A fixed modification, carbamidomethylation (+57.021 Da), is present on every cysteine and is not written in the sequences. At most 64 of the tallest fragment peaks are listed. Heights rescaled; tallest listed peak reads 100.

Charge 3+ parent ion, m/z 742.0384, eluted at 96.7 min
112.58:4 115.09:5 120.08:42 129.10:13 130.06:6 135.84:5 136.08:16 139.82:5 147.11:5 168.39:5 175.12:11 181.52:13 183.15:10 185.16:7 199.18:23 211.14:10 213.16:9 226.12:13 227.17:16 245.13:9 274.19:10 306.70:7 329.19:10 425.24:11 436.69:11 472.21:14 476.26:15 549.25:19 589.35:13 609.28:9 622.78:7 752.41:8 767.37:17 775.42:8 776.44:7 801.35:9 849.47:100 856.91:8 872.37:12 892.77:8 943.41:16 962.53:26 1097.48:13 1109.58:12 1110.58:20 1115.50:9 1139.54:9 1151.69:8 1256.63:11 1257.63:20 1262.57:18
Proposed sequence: SREPDSEAAATFLPYLFPGR
Certainty: 0.99
Lower-ranked matches: nothing close
Modifications: none; Explained intensity: 55%; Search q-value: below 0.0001; Source protein: Transmembrane protein (TGME49_268780, S8F0W9); Species: Toxoplasma gondii; Neutral mass: 2223.093 Da; Residues the ladder does not order: S1-E7, A10-T11, P18-G19
Matched peaks: 175.12 y1, 329.19 y3, 476.26 y4, 589.35 y5, 752.41 y6, 849.47 y7, 425.24 y7^2, 801.35 b7, 872.37 b8, 436.69 b8^2, 943.41 b9, 472.21 b9^2, 1115.50 b11, 1262.57 b12, 1097.48 b11-H2O, 549.25 b11-H2O^2, 622.78 b12-H2O^2, 183.15 int LP-CO, 211.14 int LP, 245.13 int FP, 120.08 F immonium, 136.08 Y immonium

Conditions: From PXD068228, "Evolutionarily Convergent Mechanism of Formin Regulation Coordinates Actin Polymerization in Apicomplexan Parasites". The sample material stems from Toxoplasma gondii ME49. The digesting enzyme was trypsin. The instrument in this experiment was Orbitrap Eclipse.